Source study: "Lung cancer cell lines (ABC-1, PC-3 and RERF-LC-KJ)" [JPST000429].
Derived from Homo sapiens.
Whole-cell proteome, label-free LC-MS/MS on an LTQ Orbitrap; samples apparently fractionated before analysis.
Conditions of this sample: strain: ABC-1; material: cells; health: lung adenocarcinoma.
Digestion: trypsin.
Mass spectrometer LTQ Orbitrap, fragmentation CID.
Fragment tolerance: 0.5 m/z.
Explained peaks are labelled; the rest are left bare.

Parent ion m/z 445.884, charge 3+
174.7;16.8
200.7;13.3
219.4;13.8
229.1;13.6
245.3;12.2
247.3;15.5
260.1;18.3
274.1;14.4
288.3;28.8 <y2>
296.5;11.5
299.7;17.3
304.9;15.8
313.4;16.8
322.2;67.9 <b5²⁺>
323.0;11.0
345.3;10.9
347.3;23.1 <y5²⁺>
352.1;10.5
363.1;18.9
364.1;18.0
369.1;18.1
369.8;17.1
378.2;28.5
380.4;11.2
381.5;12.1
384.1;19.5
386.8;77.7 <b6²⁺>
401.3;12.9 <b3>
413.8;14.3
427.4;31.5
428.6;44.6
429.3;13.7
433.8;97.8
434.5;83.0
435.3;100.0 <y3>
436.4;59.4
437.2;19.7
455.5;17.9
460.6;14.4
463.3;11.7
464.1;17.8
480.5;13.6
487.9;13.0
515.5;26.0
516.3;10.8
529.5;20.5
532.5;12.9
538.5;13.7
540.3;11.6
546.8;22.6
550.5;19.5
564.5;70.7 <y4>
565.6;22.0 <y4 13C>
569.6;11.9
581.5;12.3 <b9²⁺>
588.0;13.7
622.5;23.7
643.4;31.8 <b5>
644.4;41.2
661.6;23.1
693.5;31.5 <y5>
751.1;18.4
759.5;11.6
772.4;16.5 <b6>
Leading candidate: DRENQEEFLR - firm
PTMs: none; Formula: C55H86N18O21; Monoisotopic mass: 1334.6215 Da; Explained intensity: 31%; Backbone bonds with an ion: 6 of 9; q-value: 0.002; Protein: Exophilin-5 (EXPH5, Q8NEV8); Protein's organism: Homo sapiens